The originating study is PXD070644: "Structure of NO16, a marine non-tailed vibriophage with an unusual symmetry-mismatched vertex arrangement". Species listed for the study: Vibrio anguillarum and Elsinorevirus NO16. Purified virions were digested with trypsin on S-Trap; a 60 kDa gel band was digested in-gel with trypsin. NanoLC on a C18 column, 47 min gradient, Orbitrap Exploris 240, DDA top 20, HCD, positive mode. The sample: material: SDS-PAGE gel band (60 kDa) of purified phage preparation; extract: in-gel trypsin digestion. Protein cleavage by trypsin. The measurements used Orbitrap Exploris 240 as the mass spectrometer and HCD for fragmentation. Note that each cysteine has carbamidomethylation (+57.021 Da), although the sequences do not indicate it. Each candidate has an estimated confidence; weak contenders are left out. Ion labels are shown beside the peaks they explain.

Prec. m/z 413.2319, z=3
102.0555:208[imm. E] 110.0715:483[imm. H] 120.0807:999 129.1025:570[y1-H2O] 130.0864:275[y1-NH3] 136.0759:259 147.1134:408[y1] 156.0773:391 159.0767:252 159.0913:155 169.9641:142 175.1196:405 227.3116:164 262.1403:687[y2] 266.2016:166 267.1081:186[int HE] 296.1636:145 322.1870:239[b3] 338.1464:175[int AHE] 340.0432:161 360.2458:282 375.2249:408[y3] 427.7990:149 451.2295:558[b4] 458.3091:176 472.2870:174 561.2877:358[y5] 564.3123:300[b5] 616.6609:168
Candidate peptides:
  IAHELLADLDK (99%)
Precursor mass error: +2.0 ppm | Share of listed intensity explained: 54% | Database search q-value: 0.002 | Protein: DNA gyrase subunit A (gyrA, A0ABR9Z2P9) | Taxon: Vibrio anguillarum